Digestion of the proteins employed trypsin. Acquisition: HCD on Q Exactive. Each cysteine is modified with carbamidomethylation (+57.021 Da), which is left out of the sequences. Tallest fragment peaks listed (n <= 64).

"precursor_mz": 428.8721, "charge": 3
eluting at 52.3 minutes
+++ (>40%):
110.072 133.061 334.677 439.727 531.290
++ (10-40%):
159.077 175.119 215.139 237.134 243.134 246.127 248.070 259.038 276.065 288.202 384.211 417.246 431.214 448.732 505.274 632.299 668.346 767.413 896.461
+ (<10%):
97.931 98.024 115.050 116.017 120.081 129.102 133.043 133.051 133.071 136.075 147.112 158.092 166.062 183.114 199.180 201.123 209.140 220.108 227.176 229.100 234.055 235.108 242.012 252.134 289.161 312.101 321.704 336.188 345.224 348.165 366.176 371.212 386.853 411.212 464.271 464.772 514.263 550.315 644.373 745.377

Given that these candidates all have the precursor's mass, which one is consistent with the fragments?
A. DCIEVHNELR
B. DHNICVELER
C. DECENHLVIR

A: DCIEVHNELR. A count of matched b and y ions gives 12 for A, 2 for B and 2 for C.

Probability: 99%
Annotated peaks: [(110.072, "imm. H"), (133.043, "imm. C(cam)"), (158.092, "y1-NH3"), (175.119, "y1"), (209.140, "internal-VH-CO"), (215.139, "internal-IE-CO"), (237.134, "internal-VH"), (243.134, "internal-IE"), (248.070, "a2"), (276.065, "b2"), (288.202, "y2"), (334.677, "y5 2+"), (348.165, "internal-EVH-H2O"), (366.176, "internal-EVH"), (384.211, "y6 2+"), (417.246, "y3"), (439.727, "y7-H2O 2+"), (448.732, "y7 2+"), (505.274, "y8 2+"), (514.263, "y4-NH3"), (531.290, "y4"), (668.346, "y5"), (767.413, "y6"), (896.461, "y7")]